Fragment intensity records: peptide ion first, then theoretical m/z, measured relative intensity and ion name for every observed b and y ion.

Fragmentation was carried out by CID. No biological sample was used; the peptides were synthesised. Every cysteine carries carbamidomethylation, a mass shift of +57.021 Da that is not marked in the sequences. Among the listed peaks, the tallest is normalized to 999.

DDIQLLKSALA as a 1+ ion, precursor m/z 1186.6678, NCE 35
344.145	37	b3
361.208	5	y4
472.204	91	b4
489.303	139	y5
585.288	606	b5
602.387	80	y6
698.372	805	b6
715.471	53	y7
826.467	95	b7
843.530	22	y8
913.499	474	b8
956.614	303	y9
984.536	601	b9
1071.641	111	y10
1097.620	999	b10

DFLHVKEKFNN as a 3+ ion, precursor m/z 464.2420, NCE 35
133.061	15	y1
247.104	29	y2
257.126	7	b4++
261.637	28	y4++
263.103	797	b2
306.661	8	b5++
326.158	7	y5++
370.708	58	b6++
376.187	70	b3
394.172	69	y3
439.740	511	y7++
513.246	229	b4
522.267	114	y4
572.811	153	b9++
612.314	352	b5
629.833	999	b10++
638.346	190	y10++
651.310	328	y5
740.409	32	b6
779.405	133	y6
869.452	7	b7
878.473	182	y7
997.547	6	b8
1015.532	3	y8
1128.616	1	y9

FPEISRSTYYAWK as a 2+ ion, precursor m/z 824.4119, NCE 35
245.128	20	b2
333.192	227	y2
374.171	46	b3
404.229	177	y3
409.214	4	b7++
416.205	8	y6++
487.255	21	b4
541.269	27	b9++
567.293	192	y4
574.287	13	b5
581.288	28	y9++
622.801	42	b10++
637.830	108	y10++
658.320	80	b11++
702.351	89	y11++
730.356	145	y5
730.388	145	b6
750.878	311	y12++
751.359	312	b12++
817.420	38	b7
831.404	11	y6
918.436	155	y7
918.468	155	b8
1074.537	36	y8
1081.531	237	b9
1161.569	125	y9
1244.595	451	b10
1274.653	66	y10
1315.632	999	b11
1403.695	50	y11
1500.748	15	y12
1501.711	370	b12

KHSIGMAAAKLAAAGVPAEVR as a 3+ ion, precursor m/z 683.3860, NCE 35
262.153	1	b5++
266.161	110	b2
274.187	87	y2
286.164	15	y5++
335.698	2	y6++
353.193	11	b3
363.192	1	b7++
364.208	4	y7++
398.710	6	b8++
403.230	10	y3
434.229	8	b9++
435.246	5	y9++
466.277	30	b4
474.267	15	y4
498.276	81	b10++
523.299	19	b5
527.306	33	y11++
554.818	121	b11++
571.320	756	y5
590.337	258	b12++
591.354	257	y12++
625.856	512	b13++
626.872	111	y13++
654.339	57	b6
661.374	387	b14++
662.391	567	y14++
670.388	102	y6
689.885	78	b15++
725.376	101	b7
727.410	816	y7
739.419	999	b16++
763.430	22	y16++
791.940	64	y17++
796.413	82	b8
798.447	429	y8
823.464	33	b18++
848.482	108	y18++
867.451	155	b9
869.484	394	y9
887.985	298	b19++
891.998	432	y19++
937.519	73	b20++
940.521	256	y10
960.528	276	y20++
995.545	52	b10
1053.605	113	y11
1108.630	10	b11
1179.667	7	b12
1181.700	7	y12
1250.704	4	b13
1252.737	7	y13
1378.762	1	b15
1477.831	1	b16

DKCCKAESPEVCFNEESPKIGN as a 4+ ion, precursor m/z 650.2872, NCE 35
190.082	7	y2
202.584	2	b3++
216.134	8	y4++
231.433	2	b5+++
244.129	30	b2
255.112	2	b6+++
264.661	55	y5++
298.127	10	b7+++
303.166	24	y3
308.177	65	y6++
327.137	6	b8+++
346.646	16	b5++
359.488	7	b9+++
372.698	20	y7++
382.165	10	b6++
402.502	4	b10+++
404.160	13	b3
431.261	42	y4
435.525	15	b11+++
437.219	36	y8++
446.686	36	b7++
488.869	57	b12+++
490.202	60	b8++
494.241	52	y9++
528.314	559	y5
564.190	27	b4
567.775	59	y10++
575.906	169	b14+++
603.250	91	b10++
615.346	565	y6
618.920	999	b15+++
652.784	48	b11++
661.934	219	b16+++
678.986	32	y18+++
692.285	42	b5
697.324	16	y12++
723.296	24	b18+++
732.799	599	b12++
744.389	337	y7
761.846	37	y13++
763.323	22	b6
785.673	25	y20+++
803.689	395	b20+++
806.334	441	b13++
810.372	18	y14++
822.696	293	b21+++
828.372	20	y21+++
853.888	46	y15++
863.355	401	b14++
873.431	127	y8
892.365	31	b7
918.409	11	y16++
927.876	364	b15++
979.397	18	b8
987.474	37	y9
992.398	135	b16++
1017.975	5	y18++
1035.914	86	b17++
1076.450	2	b9
1084.440	5	b18++
1134.543	4	y10
1148.488	10	b19++
1205.493	1	b10
1294.573	1	y11
1304.561	1	b11

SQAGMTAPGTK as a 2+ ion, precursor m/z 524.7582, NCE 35
147.113	1	y1
216.098	524	b2
237.140	26	y5++
248.160	5	y2
287.135	247	b3
305.182	16	y3
344.156	47	b4
353.184	7	y7++
402.235	467	y4
417.213	40	y9++
473.272	241	y5
475.197	200	b5
481.242	32	y10++
574.320	418	y6
576.245	102	b6
647.282	150	b7
705.360	131	y7
744.334	20	b8
762.381	495	y8
801.356	3	b9
833.419	999	y9
902.404	49	b10
961.477	1	y10

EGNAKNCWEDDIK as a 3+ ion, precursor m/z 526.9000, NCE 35
187.071	17	b2
188.116	3	y3++
260.197	185	y2
301.114	34	b3
310.150	52	y5++
372.151	14	b4
375.224	30	y3
387.664	11	b7++
403.190	137	y6++
480.703	15	b8++
483.205	185	y7++
490.251	342	y4
500.246	32	b5
540.227	158	y8++
545.225	11	b9++
602.738	27	b10++
604.274	828	y9++
614.289	109	b6
619.293	999	y5
639.793	95	y10++
660.251	250	b11++
696.814	102	y11++
716.794	26	b12++
725.325	59	y12++
774.320	11	b7
805.373	281	y6
960.399	4	b8
965.403	15	y7
1079.446	2	y8
1319.496	1	b11

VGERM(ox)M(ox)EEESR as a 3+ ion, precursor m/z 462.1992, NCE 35
131.579	1	y2++
157.097	54	b2
175.119	83	y1
196.100	5	y3++
221.624	17	b4++
260.622	31	y4++
262.151	110	y2
286.140	47	b3
295.142	69	b5++
368.659	27	b6++
391.194	197	y3
398.661	101	y6++
433.181	326	b7++
472.178	37	y7++
497.702	158	b8++
520.236	205	y4
550.229	191	y8++
562.223	201	b9++
589.276	55	b5
614.750	469	y9++
643.261	999	y10++
649.279	55	y5
736.312	5	b6
796.314	24	y6
865.354	4	b7
994.397	2	b8

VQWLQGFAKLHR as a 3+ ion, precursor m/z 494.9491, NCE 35
175.119	3	y1
213.135	1	y3++
228.134	102	b2
277.182	2	y4++
312.178	3	y2
312.701	3	y5++
386.235	4	y6++
414.214	27	b3
414.746	27	y7++
425.262	4	y3
478.775	22	y8++
527.298	5	b4
529.793	2	b9++
535.317	89	y9++
553.357	2	y4
586.335	2	b10++
624.394	2	y5
628.357	999	y10++
655.356	7	b5
692.386	41	y11++
712.378	3	b6
771.462	1	y6
828.484	1	y7
859.446	2	b7
930.483	1	b8
956.542	1	y8

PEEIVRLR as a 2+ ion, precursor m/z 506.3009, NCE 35
175.119	167	y1
227.103	162	b2
272.190	4	y4++
288.203	87	y2
328.732	234	y5++
356.145	193	b3
362.703	20	b6++
393.253	999	y6++
419.245	10	b7++
444.304	73	y3
457.775	122	y7++
469.229	84	b4
543.373	99	y4
568.298	19	b5
656.457	101	y5
724.399	138	b6
785.499	96	y6
837.483	256	b7
914.542	43	y7

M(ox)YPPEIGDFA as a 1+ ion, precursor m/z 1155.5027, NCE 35
408.159	4	b3
409.172	9	y4
505.212	4	b4
522.256	7	y5
634.254	20	b5
651.298	8	y6
747.338	108	b6
748.351	31	y7
804.360	12	b7
845.404	999	y8
919.387	43	b8
1008.467	3	y9
1066.455	130	b9